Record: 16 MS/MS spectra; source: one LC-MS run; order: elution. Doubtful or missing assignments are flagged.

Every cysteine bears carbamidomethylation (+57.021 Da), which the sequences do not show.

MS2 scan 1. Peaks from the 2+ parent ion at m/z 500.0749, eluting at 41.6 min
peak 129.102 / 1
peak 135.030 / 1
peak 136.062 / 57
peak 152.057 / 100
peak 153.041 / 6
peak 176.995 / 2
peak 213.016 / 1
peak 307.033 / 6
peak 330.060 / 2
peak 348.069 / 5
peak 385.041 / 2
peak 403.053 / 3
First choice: not identified

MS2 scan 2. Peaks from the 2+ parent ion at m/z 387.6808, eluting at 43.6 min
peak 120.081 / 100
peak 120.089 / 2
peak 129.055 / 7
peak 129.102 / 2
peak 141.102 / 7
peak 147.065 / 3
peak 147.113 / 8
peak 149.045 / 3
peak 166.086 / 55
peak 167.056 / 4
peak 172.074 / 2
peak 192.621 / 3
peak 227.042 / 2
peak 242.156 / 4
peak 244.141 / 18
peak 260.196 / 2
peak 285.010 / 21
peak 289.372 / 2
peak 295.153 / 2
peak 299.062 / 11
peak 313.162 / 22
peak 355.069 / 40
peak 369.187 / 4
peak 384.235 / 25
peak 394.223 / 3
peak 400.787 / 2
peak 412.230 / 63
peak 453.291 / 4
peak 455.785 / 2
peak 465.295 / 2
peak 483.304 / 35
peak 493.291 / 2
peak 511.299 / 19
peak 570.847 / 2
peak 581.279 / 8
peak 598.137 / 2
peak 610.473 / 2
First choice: none found

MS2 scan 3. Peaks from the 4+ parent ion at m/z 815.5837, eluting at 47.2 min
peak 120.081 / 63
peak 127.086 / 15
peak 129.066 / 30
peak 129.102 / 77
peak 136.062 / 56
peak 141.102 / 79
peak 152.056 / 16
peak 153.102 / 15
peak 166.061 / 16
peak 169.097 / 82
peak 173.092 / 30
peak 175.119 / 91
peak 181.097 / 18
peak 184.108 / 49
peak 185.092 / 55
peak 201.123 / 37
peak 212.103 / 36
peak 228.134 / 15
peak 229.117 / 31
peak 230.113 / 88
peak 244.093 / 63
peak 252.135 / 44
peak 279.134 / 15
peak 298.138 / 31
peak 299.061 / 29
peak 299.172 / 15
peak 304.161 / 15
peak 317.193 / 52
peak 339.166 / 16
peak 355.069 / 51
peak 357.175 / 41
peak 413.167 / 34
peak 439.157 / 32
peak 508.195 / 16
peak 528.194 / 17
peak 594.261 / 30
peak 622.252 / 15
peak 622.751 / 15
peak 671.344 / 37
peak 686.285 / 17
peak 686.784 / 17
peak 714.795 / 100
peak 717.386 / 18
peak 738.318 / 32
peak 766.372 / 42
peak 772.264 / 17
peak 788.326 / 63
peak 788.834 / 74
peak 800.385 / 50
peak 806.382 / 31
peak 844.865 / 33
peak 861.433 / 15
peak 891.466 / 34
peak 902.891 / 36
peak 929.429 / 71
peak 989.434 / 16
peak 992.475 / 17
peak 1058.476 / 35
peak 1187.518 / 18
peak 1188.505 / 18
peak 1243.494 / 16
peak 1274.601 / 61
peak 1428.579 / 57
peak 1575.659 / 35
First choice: unassigned

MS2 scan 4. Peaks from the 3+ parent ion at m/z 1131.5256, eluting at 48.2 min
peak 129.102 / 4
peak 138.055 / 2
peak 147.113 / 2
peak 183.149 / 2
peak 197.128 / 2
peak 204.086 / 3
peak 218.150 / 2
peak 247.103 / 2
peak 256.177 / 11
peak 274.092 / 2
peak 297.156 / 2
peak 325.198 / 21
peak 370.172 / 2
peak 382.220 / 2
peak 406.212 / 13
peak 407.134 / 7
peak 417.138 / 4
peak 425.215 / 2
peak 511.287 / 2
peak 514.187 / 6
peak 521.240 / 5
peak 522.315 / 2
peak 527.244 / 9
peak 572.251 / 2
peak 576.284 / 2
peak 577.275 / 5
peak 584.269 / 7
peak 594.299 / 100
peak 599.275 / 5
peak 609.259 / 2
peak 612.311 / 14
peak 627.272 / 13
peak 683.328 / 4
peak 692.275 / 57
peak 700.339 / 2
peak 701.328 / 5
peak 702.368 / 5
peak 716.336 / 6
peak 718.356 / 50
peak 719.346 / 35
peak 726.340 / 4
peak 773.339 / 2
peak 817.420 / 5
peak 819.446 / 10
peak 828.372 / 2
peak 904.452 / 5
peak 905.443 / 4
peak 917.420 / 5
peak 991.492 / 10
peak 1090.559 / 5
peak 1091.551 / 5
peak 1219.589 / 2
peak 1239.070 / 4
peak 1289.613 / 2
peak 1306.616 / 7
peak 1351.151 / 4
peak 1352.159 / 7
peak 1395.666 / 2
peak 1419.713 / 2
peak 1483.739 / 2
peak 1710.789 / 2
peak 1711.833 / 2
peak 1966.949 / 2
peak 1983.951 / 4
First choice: RVS[+79.9663]GPDPKPGSNCSPAQSALSEVSSVPTNGMAK (99%)
Bonds covered: 14 of 32; Species: Mus musculus; Order not shown by the fragments: R1-V2, S3-D6, P7-K8, P9-A19, P27-N29, G30-M31
Labelled peaks: 594.30 b_6-H3PO4 | 692.28 b_6 | 718.36 y_7 | 325.20 b_3-H3PO4 | 406.21 y_4 | 256.18 b_2 | 819.45 b_8-H3PO4 | 991.49 y_10 | 527.24 b_10-H2O^2 | 1306.62 y_13 | 1090.56 y_11 | 917.42 b_8 | 701.33 y_7-NH3 | 904.45 y_9 | 817.42 y_8 | 129.10 y_1-H2O | 1351.15 y_27^2 | 218.15 y_2 | 1419.71 y_14 | 1289.61 y_13-NH3 | 572.25 int(PTNGMA) | 147.11 y_1 | 297.16 int(PAQ) | 382.22 b_4-H3PO4 | 700.34 y_7-H2O | 197.13 int(VP) | 1219.59 y_12 | 370.17 int(PTNG)

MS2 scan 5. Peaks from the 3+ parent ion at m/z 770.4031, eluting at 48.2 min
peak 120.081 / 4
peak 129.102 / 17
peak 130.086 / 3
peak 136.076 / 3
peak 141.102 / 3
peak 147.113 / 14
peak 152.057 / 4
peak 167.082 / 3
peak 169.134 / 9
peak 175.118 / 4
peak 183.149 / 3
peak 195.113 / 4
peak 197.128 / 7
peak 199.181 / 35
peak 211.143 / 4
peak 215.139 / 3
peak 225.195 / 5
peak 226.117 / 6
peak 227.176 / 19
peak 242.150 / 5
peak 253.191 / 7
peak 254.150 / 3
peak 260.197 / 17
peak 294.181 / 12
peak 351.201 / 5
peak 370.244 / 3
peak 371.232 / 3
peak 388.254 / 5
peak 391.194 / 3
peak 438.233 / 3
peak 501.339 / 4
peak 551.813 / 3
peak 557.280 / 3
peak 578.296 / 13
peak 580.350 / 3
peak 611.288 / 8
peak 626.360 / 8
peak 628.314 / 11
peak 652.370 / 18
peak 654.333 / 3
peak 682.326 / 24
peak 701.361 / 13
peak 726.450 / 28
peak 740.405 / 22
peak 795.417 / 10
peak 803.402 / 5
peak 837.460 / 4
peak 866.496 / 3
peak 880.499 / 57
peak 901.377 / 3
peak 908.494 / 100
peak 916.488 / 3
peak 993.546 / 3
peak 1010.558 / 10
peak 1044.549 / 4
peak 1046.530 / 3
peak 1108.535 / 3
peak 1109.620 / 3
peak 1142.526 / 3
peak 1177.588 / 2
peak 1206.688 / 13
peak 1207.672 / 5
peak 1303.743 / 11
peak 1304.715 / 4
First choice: unassigned

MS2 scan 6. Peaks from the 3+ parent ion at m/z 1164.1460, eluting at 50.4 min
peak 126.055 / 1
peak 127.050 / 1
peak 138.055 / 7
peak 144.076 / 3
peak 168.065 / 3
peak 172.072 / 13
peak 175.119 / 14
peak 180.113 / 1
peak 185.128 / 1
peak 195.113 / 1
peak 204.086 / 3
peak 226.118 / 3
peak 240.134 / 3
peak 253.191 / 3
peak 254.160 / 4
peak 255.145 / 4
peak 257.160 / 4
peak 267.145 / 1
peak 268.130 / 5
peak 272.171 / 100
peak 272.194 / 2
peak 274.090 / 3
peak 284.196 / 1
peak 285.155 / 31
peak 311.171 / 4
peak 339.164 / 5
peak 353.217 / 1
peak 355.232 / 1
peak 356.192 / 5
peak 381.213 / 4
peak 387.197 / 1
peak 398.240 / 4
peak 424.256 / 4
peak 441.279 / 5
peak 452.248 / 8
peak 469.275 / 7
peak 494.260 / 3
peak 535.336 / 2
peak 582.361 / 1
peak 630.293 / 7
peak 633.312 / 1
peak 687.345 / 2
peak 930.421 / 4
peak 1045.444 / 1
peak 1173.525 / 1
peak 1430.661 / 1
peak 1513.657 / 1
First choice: unassigned

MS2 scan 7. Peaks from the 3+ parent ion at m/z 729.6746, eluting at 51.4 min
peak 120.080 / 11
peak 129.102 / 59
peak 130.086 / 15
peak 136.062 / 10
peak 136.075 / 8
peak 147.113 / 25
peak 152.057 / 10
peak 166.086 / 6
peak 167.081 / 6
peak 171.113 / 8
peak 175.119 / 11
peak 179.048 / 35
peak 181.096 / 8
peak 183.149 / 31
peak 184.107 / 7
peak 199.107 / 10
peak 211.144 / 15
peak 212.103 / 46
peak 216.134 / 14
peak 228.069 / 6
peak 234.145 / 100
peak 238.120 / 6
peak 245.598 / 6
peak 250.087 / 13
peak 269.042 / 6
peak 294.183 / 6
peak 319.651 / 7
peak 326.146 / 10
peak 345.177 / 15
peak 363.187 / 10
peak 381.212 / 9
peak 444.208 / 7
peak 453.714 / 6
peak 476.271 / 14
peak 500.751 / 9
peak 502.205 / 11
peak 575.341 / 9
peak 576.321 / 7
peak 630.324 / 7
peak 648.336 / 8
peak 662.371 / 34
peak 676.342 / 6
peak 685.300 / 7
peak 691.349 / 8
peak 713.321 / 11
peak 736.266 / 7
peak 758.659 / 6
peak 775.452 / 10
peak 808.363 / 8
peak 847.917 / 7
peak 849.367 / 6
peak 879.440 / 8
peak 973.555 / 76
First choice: LPNNS[+79.9663]SRPST[+79.9663]PTISVLESK (30%); LPNNSS[+79.9663]RPST[+79.9663]PTISVLESK (20%); LPNNS[+79.9663]SRPS[+79.9663]TPTISVLESK (15%); LPNNSSRPS[+79.9663]T[+79.9663]PTISVLESK (10%)
Positional isomers that this scan does not fully resolve.
Labelled peaks for the leading candidate: 234.15 y_2 | 973.56 y_9 | 129.10 y_1-H2O | 212.10 int(PN) | 662.37 y_6 | 183.15 a_2 | 147.11 y_1 | 130.09 y_1-NH3 | 345.18 y_3-H2O | 211.14 b_2 | 216.13 y_2-H2O | 476.27 y_4 | 363.19 y_3 | 199.11 int(PT) | 775.45 y_7 | 326.15 int(PNN) | 575.34 y_5 | 171.11 int(PT-CO) | 181.10 int(PT-H2O) | 184.11 int(PN-CO) | 849.37 b_7

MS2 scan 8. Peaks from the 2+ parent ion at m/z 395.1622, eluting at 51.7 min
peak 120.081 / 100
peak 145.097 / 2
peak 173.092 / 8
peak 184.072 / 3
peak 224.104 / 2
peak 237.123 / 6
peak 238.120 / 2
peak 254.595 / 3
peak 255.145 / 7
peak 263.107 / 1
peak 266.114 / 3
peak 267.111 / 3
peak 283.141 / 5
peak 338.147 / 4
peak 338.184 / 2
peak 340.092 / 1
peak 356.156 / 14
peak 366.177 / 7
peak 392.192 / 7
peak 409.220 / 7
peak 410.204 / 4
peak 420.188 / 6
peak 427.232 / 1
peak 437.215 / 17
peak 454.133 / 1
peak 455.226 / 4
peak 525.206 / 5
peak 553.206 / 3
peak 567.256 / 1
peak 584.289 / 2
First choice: unidentified

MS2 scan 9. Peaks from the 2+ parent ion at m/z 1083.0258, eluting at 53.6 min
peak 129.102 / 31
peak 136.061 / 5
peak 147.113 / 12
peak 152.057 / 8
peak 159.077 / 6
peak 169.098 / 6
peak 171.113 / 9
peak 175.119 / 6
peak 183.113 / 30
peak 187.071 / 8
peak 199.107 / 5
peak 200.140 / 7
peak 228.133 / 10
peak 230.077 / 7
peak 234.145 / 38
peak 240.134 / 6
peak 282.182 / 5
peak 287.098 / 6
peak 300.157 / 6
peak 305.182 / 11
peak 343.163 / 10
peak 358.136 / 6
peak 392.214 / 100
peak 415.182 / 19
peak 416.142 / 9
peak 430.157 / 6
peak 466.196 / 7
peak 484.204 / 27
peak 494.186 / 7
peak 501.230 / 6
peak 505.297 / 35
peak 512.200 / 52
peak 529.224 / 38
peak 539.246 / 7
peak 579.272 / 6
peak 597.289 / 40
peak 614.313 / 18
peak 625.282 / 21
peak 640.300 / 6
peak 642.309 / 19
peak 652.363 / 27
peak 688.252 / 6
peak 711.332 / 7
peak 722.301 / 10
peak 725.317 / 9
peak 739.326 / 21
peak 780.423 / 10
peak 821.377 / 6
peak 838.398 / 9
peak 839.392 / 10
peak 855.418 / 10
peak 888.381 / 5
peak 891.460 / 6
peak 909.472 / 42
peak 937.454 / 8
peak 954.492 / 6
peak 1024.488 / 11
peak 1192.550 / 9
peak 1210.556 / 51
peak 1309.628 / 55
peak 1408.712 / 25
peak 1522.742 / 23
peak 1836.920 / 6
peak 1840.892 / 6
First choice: no confident match

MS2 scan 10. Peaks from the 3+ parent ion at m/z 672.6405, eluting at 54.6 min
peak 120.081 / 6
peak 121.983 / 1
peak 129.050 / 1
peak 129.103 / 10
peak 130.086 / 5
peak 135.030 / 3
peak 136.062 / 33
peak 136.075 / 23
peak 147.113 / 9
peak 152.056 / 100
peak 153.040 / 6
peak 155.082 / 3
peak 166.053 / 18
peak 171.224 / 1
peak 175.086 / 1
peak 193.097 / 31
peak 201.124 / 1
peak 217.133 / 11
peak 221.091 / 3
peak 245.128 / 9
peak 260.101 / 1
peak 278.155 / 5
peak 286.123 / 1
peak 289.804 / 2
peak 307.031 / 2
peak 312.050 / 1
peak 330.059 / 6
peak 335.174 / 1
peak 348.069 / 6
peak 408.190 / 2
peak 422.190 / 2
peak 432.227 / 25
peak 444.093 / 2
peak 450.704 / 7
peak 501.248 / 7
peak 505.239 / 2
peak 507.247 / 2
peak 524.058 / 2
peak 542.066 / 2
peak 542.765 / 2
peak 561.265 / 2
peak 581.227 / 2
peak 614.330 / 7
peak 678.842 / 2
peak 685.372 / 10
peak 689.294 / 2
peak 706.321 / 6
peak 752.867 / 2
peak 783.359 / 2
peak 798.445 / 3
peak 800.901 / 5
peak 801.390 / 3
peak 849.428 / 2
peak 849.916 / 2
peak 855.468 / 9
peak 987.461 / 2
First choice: none found

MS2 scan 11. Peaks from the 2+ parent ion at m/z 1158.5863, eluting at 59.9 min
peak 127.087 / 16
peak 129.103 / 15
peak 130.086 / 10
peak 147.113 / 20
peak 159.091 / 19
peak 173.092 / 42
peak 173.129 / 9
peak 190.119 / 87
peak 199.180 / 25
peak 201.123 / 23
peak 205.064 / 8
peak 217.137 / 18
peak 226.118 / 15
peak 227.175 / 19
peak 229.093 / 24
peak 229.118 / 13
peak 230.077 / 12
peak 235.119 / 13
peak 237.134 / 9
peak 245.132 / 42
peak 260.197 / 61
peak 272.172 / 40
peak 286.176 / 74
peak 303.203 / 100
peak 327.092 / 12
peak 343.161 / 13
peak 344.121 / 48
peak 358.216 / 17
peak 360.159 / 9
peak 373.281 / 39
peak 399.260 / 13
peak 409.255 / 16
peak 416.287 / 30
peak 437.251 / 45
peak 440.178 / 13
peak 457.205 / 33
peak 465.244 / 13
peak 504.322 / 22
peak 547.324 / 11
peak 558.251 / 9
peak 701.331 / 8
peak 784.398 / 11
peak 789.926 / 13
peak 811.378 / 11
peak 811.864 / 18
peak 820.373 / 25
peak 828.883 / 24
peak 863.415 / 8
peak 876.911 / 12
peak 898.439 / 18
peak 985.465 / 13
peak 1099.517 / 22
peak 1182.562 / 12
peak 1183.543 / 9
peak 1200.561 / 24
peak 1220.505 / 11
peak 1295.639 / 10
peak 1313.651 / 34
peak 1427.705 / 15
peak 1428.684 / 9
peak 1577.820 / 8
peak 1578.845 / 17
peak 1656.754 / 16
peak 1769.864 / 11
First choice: unknown

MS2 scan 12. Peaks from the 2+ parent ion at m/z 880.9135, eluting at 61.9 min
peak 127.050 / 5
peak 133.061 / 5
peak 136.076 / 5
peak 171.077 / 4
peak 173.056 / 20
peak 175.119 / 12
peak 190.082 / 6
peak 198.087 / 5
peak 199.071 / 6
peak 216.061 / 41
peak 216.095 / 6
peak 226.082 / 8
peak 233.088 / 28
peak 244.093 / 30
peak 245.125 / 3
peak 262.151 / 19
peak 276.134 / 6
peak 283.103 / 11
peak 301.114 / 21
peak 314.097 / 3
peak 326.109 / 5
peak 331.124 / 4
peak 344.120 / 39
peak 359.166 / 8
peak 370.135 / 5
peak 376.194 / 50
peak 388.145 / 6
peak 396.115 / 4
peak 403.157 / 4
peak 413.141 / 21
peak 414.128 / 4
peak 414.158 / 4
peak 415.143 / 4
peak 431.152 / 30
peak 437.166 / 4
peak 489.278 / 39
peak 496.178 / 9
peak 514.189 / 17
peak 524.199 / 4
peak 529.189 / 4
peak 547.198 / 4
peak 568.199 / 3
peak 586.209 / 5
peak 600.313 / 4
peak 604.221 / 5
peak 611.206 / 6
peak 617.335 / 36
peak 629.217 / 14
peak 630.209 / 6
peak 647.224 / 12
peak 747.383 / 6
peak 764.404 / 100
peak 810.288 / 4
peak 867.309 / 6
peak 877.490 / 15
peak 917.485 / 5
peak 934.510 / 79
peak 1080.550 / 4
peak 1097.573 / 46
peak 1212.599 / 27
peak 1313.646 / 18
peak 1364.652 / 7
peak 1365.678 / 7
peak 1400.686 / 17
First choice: not identified

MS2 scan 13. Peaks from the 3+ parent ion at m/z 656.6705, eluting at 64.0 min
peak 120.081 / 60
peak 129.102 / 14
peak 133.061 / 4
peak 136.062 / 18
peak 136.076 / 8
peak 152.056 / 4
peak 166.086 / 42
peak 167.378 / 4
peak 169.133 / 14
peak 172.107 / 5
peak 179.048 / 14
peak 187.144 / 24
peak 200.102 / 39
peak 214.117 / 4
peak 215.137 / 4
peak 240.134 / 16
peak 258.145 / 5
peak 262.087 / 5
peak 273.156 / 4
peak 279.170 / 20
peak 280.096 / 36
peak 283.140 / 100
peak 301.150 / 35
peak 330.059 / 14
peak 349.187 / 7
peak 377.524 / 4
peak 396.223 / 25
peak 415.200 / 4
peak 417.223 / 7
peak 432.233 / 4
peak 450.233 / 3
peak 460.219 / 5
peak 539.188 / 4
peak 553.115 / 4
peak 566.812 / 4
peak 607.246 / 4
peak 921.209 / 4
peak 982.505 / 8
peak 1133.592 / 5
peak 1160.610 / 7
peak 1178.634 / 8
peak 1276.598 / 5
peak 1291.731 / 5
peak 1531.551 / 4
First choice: no confident match

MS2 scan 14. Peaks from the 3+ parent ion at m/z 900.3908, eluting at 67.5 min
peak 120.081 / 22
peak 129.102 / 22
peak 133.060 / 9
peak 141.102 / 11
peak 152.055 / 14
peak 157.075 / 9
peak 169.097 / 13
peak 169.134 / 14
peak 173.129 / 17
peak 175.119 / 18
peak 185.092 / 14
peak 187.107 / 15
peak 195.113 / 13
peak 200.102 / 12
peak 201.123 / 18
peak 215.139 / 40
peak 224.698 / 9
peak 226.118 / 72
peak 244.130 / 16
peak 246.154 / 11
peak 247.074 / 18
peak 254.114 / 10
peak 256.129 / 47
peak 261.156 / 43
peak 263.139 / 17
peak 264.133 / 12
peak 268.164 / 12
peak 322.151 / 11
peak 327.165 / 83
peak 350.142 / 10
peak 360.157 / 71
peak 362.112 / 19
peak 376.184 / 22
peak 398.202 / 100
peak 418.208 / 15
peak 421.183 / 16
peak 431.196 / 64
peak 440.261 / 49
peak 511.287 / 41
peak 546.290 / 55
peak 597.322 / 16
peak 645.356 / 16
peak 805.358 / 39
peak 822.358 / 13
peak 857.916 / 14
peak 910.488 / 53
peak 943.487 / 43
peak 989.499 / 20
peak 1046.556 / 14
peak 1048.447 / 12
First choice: none found

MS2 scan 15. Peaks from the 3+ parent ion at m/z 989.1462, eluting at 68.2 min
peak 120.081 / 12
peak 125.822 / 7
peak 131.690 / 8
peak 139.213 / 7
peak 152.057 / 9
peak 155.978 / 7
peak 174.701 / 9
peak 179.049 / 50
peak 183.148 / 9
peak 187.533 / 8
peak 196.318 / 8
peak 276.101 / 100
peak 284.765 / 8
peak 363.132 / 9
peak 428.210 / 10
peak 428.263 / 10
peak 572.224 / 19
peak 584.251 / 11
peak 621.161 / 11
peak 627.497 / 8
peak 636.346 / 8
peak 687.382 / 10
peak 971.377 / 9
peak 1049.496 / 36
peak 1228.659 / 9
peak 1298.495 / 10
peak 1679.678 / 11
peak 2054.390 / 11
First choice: no reliable match

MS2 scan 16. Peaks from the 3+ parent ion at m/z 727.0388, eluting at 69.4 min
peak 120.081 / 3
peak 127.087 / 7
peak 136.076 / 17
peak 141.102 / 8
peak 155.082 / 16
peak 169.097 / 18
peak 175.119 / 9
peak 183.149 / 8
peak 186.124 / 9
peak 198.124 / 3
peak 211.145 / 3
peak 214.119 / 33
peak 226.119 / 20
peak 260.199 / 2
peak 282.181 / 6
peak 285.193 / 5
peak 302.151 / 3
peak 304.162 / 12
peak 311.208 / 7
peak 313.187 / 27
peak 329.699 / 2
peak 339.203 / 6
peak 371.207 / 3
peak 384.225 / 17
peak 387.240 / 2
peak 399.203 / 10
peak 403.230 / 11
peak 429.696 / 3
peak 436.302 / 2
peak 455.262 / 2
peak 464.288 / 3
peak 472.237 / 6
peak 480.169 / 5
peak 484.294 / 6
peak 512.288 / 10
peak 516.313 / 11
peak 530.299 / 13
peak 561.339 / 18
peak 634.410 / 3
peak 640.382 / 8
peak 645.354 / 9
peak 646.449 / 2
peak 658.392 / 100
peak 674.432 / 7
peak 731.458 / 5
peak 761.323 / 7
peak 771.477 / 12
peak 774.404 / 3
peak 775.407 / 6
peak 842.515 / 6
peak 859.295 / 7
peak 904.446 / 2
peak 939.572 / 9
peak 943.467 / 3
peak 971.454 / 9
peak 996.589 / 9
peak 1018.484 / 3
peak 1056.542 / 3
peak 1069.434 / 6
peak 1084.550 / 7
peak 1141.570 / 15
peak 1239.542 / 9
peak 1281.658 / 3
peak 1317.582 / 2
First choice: no reliable match

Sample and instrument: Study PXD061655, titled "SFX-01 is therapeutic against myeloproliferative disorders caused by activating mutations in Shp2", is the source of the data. The specimen is from Mus musculus. The study tests whether the sulforaphane complex SFX-01 inhibits hyperactive Shp2 in a Ptpn11 D61G mouse model of Noonan syndrome. For phosphoproteomics, CD11b+ myeloid bone marrow cells from wild-type or Ptpn11 D61G heterozygous mice were treated with PBS or 10 µM SFX-01 for 2 h, and their phosphopeptides were profiled. CD11b+ bone marrow cells lysed in 8 M urea with phosphatase inhibitors; 110 µg protein trypsin-digested; desalting and TiO2 phosphopeptide enrichment on AssayMAP Bravo; nanoLC (60 min gradient) on Q Exactive Plus, data-dependent top15. Recorded for this sample: material: CD11b+ myeloid bone marrow cells; genotype: Ptpn11 D61G heterozygous; time: 2 h; medium: serum-free medium; extract: TiO2-enriched phosphopeptides. Enzymatic digestion was performed using trypsin.